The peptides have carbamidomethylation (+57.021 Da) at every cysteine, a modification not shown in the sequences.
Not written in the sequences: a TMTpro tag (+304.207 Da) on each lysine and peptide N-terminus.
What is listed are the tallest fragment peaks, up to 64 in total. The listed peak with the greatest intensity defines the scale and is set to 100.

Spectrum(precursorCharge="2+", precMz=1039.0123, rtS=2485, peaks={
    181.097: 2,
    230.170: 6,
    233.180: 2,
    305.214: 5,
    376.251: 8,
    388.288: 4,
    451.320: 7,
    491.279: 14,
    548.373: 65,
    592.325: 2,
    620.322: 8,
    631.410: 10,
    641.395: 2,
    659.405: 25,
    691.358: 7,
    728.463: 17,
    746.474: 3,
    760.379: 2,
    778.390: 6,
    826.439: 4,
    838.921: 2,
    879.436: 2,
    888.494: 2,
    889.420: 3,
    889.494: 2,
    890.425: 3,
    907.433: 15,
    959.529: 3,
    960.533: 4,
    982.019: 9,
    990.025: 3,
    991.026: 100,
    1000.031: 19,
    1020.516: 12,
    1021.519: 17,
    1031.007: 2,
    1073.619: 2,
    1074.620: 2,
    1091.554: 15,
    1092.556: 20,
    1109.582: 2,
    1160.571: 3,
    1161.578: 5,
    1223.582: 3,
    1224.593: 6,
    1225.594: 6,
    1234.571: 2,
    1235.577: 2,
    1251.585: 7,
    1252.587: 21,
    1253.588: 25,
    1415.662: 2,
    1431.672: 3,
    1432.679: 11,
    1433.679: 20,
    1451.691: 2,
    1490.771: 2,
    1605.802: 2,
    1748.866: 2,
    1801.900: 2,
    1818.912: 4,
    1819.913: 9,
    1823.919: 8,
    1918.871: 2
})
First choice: ADEASELACPT[Phospho]PK
Estimated probability: 99%
PTMs: phosphorylation on T11 | Formula: C73[13C]14H144N17[15N]4O32PS | Error: +0.2 ppm | Explained intensity: 39% | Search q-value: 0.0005 | From protein: Fatty acid synthase (FASN, P49327)
Ion assignments: 305.214: tag ion | 376.251: b1 | 451.320: y1 | 491.279: b2 | 548.373: y2 | 592.325: a3 | 620.322: b3 | 631.410: y3-H3PO4 | 691.358: b4 | 728.463: y4-H3PO4 | 760.379: b5-H2O | 778.390: b5 | 826.439: y4 | 879.436: a6 | 888.494: y5-H3PO4 | 889.420: b6-H2O | 889.494: y5-H3PO4 iso1 | 907.433: b6 | 959.529: y6-H3PO4 | 960.533: y6-H3PO4 iso1 | 990.025: precursor-H3PO4++ | 1020.516: b7 | 1091.554: b8 | 1223.582: a9 | 1251.585: b9 | 1431.672: b11-H3PO4

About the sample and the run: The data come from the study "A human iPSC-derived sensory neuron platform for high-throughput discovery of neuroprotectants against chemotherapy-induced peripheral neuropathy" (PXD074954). Species sampled: Homo sapiens. Sample conditions: run type: fraction series; extract: Fe-NTA phosphopeptide enrichment; fraction: 19. Enzymatic digestion was performed using trypsin. The instrument in this experiment was Orbitrap Ascend; ions were fragmented by HCD.